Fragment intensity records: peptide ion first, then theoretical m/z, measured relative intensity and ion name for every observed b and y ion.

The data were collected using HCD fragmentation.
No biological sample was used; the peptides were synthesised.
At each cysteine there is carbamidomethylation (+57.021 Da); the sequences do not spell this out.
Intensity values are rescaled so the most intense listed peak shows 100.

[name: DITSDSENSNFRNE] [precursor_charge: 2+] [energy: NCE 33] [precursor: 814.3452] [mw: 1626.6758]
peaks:
148.060 ... 34 (y1); 229.118 ... 100 (b2); 330.166 ... 36 (b3); 418.204 ... 24 (y3); 565.273 ... 23 (y4); 679.316 ... 26 (y5)
766.348 ... 48 (y6); 880.391 ... 60 (y7); 1009.433 ... 29 (y8); 1096.465 ... 69 (y9); 1211.492 ... 41 (y10); 1298.524 ... 55 (y11)
1399.572 ... 35 (y12)

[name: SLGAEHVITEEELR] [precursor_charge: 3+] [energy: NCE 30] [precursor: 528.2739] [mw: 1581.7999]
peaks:
175.119 ... 3 (y1); 201.123 ... 14 (b2); 258.145 ... 2 (b3); 288.203 ... 7 (y2); 298.145 ... 1 (b6^2+); 329.182 ... 1 (b4)
347.680 ... 1 (b7^2+); 388.693 ... 1 (y6^2+); 417.246 ... 3 (y3); 519.267 ... 1 (b10^2+); 546.288 ... 6 (y4); 563.299 ... 15 (y9^2+)
595.283 ... 2 (b6); 627.820 ... 3 (y10^2+); 663.338 ... 3 (y11^2+); 675.331 ... 6 (y5); 691.849 ... 100 (y12^2+); 694.352 ... 3 (b7)
748.391 ... 4 (y13^2+); 776.378 ... 20 (y6); 807.436 ... 1 (b8); 889.463 ... 33 (y7); 908.484 ... 1 (b9); 988.531 ... 16 (y8)
1125.590 ... 2 (y9); 1254.632 ... 1 (y10)

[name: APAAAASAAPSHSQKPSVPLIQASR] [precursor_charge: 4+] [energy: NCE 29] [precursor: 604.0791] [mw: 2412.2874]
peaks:
169.097 ... 53 (b2); 175.119 ... 13 (y1); 240.134 ... 38 (b3); 311.171 ... 28 (b4); 333.188 ... 9 (y3); 382.208 ... 19 (b5)
392.737 ... 100 (y7^2+); 453.246 ... 15 (b6); 461.247 ... 29 (y4); 502.251 ... 3 (b12^2+); 534.314 ... 7 (y10^2+); 540.278 ... 21 (b7)
543.950 ... 16 (b18^3+); 545.767 ... 7 (b13^2+); 574.331 ... 33 (y5); 577.988 ... 30 (y16^3+); 601.667 ... 7 (y17^3+); 611.315 ... 15 (b8)
613.995 ... 9 (b20^3+); 625.346 ... 8 (y18^3+); 654.357 ... 17 (y19^3+); 678.036 ... 18 (y20^3+); 682.352 ... 12 (b9); 687.415 ... 15 (y6)
701.715 ... 20 (y21^3+); 705.907 ... 5 (y13^2+); 725.394 ... 18 (y22^3+); 749.073 ... 19 (y23^3+); 774.436 ... 9 (y14^2+); 784.468 ... 87 (y7)
815.421 ... 16 (b18^2+); 866.479 ... 51 (y16^2+); 901.997 ... 12 (y17^2+); 937.516 ... 7 (y18^2+); 981.032 ... 15 (y19^2+); 1016.550 ... 11 (y20^2+)
1067.621 ... 9 (y10)

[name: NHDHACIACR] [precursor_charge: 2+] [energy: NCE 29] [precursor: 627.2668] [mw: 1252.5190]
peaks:
175.119 ... 19 (y1); 252.109 ... 90 (b2); 335.150 ... 4 (y2); 367.136 ... 50 (b3); 368.135 ... 8 (b6^2+); 406.187 ... 16 (y3)
444.202 ... 17 (y7^2+); 501.716 ... 15 (y8^2+); 504.195 ... 6 (b4); 570.245 ... 46 (y9^2+); 575.232 ... 53 (b5); 679.301 ... 35 (y5)
750.339 ... 56 (y6); 887.397 ... 100 (y7); 1002.424 ... 94 (y8)

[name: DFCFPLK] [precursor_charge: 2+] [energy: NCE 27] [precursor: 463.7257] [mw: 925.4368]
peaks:
147.113 ... 14 (y1); 260.197 ... 6 (y2); 263.103 ... 17 (b2); 332.678 ... 8 (y5^2+); 357.250 ... 58 (y3); 406.212 ... 10 (y6^2+)
423.133 ... 10 (b3); 504.318 ... 37 (y4); 570.202 ... 1 (b4); 664.349 ... 100 (y5); 667.254 ... 1 (b5); 780.339 ... 1 (b6)
811.417 ... 2 (y6)

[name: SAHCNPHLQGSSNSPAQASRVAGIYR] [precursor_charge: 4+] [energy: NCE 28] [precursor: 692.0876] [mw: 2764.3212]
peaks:
159.076 ... 8 (b2); 175.119 ... 12 (y1); 296.135 ... 45 (b3); 402.664 ... 53 (b7^2+); 456.166 ... 7 (b4); 459.206 ... 40 (b8^2+)
523.235 ... 43 (b9^2+); 551.746 ... 10 (b10^2+); 570.209 ... 16 (b5); 616.982 ... 8 (y18^3+); 638.778 ... 5 (b12^2+); 644.860 ... 24 (y12^2+)
654.677 ... 22 (y19^3+); 700.363 ... 27 (y20^3+); 732.714 ... 31 (y21^3+); 739.315 ... 13 (b14^2+); 745.397 ... 18 (y14^2+); 770.728 ... 9 (y22^3+)
788.913 ... 16 (y15^2+); 804.321 ... 21 (b7); 824.072 ... 98 (y23^3+); 832.429 ... 32 (y16^2+); 860.940 ... 100 (y17^2+); 869.758 ... 42 (y24^3+)
924.969 ... 86 (y18^2+); 981.511 ... 31 (y19^2+)

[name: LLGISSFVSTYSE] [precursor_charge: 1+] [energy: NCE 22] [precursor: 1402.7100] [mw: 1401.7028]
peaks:
284.197 ... 2 (b3); 397.281 ... 4 (b4); 398.156 ... 2 (y3); 484.313 ... 4 (b5); 499.203 ... 2 (y4); 571.345 ... 4 (b6)
586.235 ... 7 (y5); 685.304 ... 16 (y6); 718.413 ... 34 (b7); 817.482 ... 100 (b8); 832.372 ... 17 (y7); 904.514 ... 30 (b9)
919.404 ... 15 (y8); 1005.562 ... 29 (b10); 1006.436 ... 21 (y9); 1119.520 ... 4 (y10); 1168.625 ... 49 (b11); 1176.542 ... 22 (y11)
1255.657 ... 26 (b12); 1289.626 ... 2 (y12)

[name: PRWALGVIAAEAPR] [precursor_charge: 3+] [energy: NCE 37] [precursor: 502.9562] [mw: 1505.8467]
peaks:
136.589 ... 1 (y2^2+); 175.119 ... 11 (y1); 254.161 ... 8 (b2); 256.142 ... 3 (b4^2+); 272.172 ... 12 (y2); 341.195 ... 2 (b6^2+)
343.209 ... 37 (y3); 390.729 ... 4 (b7^2+); 447.271 ... 1 (b8^2+); 472.251 ... 34 (y4); 511.278 ... 6 (b4); 518.309 ... 7 (b10^2+)
543.289 ... 72 (y5); 614.326 ... 100 (y6); 624.362 ... 7 (b5); 681.383 ... 80 (b6); 727.410 ... 26 (y7); 780.452 ... 85 (b7)
883.500 ... 1 (y9); 893.536 ... 12 (b8); 964.573 ... 3 (b9)